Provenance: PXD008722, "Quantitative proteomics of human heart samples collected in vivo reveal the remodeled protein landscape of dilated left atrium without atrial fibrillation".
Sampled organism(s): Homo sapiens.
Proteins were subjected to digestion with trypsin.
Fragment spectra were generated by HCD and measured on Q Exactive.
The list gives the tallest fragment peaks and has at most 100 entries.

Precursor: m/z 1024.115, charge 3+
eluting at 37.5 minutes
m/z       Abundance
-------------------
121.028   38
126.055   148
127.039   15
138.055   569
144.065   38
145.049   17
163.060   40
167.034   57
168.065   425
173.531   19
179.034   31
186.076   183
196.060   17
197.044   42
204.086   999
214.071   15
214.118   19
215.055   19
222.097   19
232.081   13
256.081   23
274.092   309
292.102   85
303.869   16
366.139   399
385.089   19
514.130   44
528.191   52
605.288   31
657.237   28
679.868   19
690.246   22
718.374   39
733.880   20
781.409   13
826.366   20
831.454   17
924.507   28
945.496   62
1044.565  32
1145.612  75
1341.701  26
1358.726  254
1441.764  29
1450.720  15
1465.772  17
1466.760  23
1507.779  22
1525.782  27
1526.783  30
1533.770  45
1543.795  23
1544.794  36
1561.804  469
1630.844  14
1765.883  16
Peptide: N(HexNAc3Hex5NeuAc1)VTVNILNDQTK isolated at M+1
Conf.: 90%
Theoretical neutral mass: 3068.3178 Da
Cleavages seen: 6 of 11
Source protein: Delta-sarcoglycan (SGCD, Q92629)
Organism: Homo sapiens
Observed mass: 3069.323 Da (M+1 peak)
Order taken from the database: N1-V2, N8-K12
Annotation:
605.288 y5+
718.374 y6+
831.454 y7+
945.496 y8+
1044.565 y9+
1145.612 y10+
214.118 b2+
138.055 oxonium HexNAc fragment
144.065 oxonium HexNAc fragment
168.065 oxonium HexNAc-2H2O
186.076 oxonium HexNAc-H2O
204.086 oxonium HexNAc
274.092 oxonium NeuAc-H2O
292.102 oxonium NeuAc
366.139 oxonium HexHexNAc
528.191 oxonium Hex2HexNAc
657.237 oxonium HexHexNAcNeuAc
679.868 Y0++
781.409 Y1++
1358.726 Y0+
1561.804 Y1+